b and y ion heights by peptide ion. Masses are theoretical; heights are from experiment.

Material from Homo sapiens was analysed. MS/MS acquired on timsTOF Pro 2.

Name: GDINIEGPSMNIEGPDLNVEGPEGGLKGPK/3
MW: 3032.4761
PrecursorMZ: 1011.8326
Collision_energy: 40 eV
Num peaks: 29
301.19 302 y3
400.18 907 b4
429.28 259 y4
513.27 994 b5
534.79 599 y11(2+)
542.37 313 y5
641.34 572 y13(2+)
642.31 448 b6
656.41 346 y7
699.33 702 b7
785.45 400 y8
796.38 49 b8
832.44 459 y17(2+)
883.42 302 b9
939.53 275 y10
1010.52 551 y20(2+)
1014.46 119 b10
1068.57 340 y11
1076.04 437 y21(2+)
1128.50 319 b11
1167.64 437 y12
1168.08 783 y23(2+)
1196.59 475 y24(2+)
1241.58 367 b12
1261.12 999 y25(2+)
1281.68 113 y13
1317.66 54 y26(2+)
1367.16 108 b27(2+)
1370.63 189 b13

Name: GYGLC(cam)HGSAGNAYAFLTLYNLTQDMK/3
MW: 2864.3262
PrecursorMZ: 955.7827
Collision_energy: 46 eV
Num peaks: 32
391.20 337 b4
393.18 619 y3
425.21 256 y7(2+)
521.24 367 y4
537.72 393 b11(2+)
551.23 333 b5
573.24 393 b12(2+)
622.29 380 y5
654.77 329 b13(2+)
690.29 999 b14(2+)
735.37 175 y6
745.31 265 b7
763.83 312 b15(2+)
820.37 611 b16(2+)
832.34 491 b8
849.41 389 y7
870.89 406 b17(2+)
903.38 371 b9
927.44 329 b18(2+)
1008.97 440 b19(2+)
1012.48 435 y8
1017.50 149 y18(2+)
1074.44 666 b11
1125.56 158 y9
1145.48 282 b12
1158.06 324 y21(2+)
1226.61 350 y10
1308.54 290 b13
1339.69 188 y11
1379.58 252 b14
1526.65 102 b15
1557.80 239 y13

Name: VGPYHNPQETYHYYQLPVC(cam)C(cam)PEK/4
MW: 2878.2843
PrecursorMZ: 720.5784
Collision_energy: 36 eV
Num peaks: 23
373.21 272 y3
445.20 683 y7(2+)
533.24 252 y4
554.27 232 b5
562.26 142 b10(2+)
668.32 463 b6
693.27 376 y5
712.32 345 b12(2+)
792.34 400 y6
793.85 52 b13(2+)
875.39 391 b14(2+)
889.39 999 y7
893.43 180 b8
929.42 292 y14(2+)
939.42 336 b15(2+)
995.96 235 b16(2+)
1002.47 136 y8
1022.47 153 b9
1044.48 324 b17(2+)
1094.02 148 b18(2+)
1106.50 182 y17(2+)
1130.53 125 y9
1293.60 145 y10

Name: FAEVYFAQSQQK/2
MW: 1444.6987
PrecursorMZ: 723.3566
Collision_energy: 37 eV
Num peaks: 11
219.11 175 b2
348.16 694 b3
447.22 519 b4
490.26 442 y4
618.32 381 y5
689.36 739 y6
757.36 488 b6
836.43 999 y7
999.49 755 y8
1098.56 884 y9
1227.60 343 y10

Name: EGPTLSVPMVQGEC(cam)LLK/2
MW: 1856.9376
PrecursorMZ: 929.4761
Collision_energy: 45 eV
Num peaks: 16
385.17 368 b4
498.26 486 b5
533.31 401 y4
585.29 697 b6
662.35 559 y5
684.36 302 b7
719.38 270 y6
847.43 545 y7
912.45 664 b9
946.50 348 y8
1077.54 151 y9
1139.58 276 b11
1174.60 999 y10
1273.66 322 y11
1360.70 329 y12
1473.78 559 y13

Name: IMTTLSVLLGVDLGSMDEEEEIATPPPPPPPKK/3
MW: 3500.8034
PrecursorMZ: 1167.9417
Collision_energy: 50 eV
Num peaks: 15
560.31 520 b5
566.37 341 y5
746.41 512 b7
760.47 406 y7
857.52 617 y8
859.50 471 b8
954.58 959 y9
972.58 357 b9
1045.01 658 y19(2+)
1055.62 73 y10
1187.58 487 y22(2+)
1265.62 666 y24(2+)
1322.16 89 y25(2+)
1378.71 97 y26(2+)
1471.76 999 y28(2+)

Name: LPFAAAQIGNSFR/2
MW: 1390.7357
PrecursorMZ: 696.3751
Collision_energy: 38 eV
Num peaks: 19
358.21 160 b3
409.22 85 y3
429.25 166 b4
500.29 134 b5
523.26 90 y4
571.32 223 b6
580.28 295 y5
693.37 392 y6
699.38 38 b7
812.47 127 b8
821.43 136 y7
869.49 110 b9
892.46 999 y8
963.50 313 y9
983.53 46 b10
1034.54 561 y10
1070.56 61 b11
1181.61 248 y11
1278.66 53 y12

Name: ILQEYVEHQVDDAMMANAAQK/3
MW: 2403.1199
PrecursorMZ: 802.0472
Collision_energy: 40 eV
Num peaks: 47
227.18 289 b2
275.17 395 y2
346.21 222 y3
355.23 176 b3
367.19 240 y7(2+)
417.25 261 y4
432.71 67 y8(2+)
468.23 228 y9(2+)
484.28 483 b4
506.76 334 b8(2+)
531.29 273 y5
570.79 225 b9(2+)
602.33 346 y6
620.32 261 b10(2+)
632.79 279 y12(2+)
647.34 325 b5
677.84 100 b11(2+)
696.82 109 y13(2+)
733.37 999 y7
735.35 759 b12(2+)
746.41 213 b6
765.35 650 y14(2+)
770.87 331 b13(2+)
829.87 377 y15(2+)
836.39 128 b14(2+)
864.41 805 y8
875.45 82 b7
879.40 407 y16(2+)
935.44 225 y9
937.43 279 b16(2+)
960.93 492 y17(2+)
1012.51 30 b8
1025.45 510 y18(2+)
1029.97 140 b18(2+)
1050.47 313 y10
1089.48 647 y19(2+)
1129.51 128 b20(2+)
1140.57 252 b9
1146.03 474 y20(2+)
1165.50 322 y11
1239.64 109 b10
1264.57 70 y12
1354.66 76 b11
1392.62 134 y13
1529.68 27 y14
1540.73 179 b13
1658.73 179 y15

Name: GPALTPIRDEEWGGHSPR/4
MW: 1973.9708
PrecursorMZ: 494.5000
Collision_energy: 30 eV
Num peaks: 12
272.17 710 y2
359.20 620 y3
496.26 331 y4
553.28 301 y5
610.31 692 y6
719.84 837 y12(2+)
740.36 307 b14(2+)
768.37 999 y13(2+)
796.38 241 y7
818.89 475 y14(2+)
875.44 120 y15(2+)
925.43 289 y8

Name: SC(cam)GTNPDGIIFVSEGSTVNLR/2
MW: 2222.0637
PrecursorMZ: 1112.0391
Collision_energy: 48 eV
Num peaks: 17
501.31 974 y4
520.18 999 b5
617.23 470 b6
732.26 445 b7
746.42 537 y7
789.28 260 b8
875.46 210 y8
902.37 537 b9
962.49 823 y9
1015.45 646 b10
1061.56 487 y10
1162.52 604 b11
1208.63 504 y11
1261.59 353 b12
1321.71 462 y12
1348.62 260 b13
1491.82 168 y14

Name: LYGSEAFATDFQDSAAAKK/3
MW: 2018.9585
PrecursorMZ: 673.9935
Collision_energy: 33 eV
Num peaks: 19
277.15 463 b2
346.24 675 y3
421.21 290 b4
483.26 659 y9(2+)
690.38 396 y7
700.35 195 y13(2+)
735.86 619 y14(2+)
800.39 301 y15(2+)
818.44 374 y8
839.39 240 b8
843.90 56 y16(2+)
872.41 999 y17(2+)
953.94 508 y18(2+)
965.51 128 y9
1055.47 491 b10
1080.53 430 y10
1181.58 363 y11
1202.54 279 b11
1252.62 385 y12

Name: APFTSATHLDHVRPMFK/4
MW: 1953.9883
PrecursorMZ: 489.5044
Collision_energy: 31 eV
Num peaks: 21
294.18 244 y2
425.22 708 y3
457.76 351 y7(2+)
515.27 470 y8(2+)
522.27 488 y4
571.81 482 y9(2+)
640.34 708 y10(2+)
678.38 321 y5
690.86 880 y11(2+)
717.37 470 b13(2+)
726.38 654 y12(2+)
769.90 999 y13(2+)
777.44 434 y6
820.42 535 y14(2+)
831.41 137 b15(2+)
893.96 565 y15(2+)
914.50 333 y7
926.47 256 b9
1029.53 339 y8
1142.61 482 y9
1279.67 214 y10

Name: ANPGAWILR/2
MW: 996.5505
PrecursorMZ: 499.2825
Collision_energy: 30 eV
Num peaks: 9
288.20 187 y2
340.16 79 b4
401.29 218 y3
411.20 124 b5
587.37 205 y4
597.28 208 b6
658.40 203 y5
715.42 699 y6
812.48 999 y7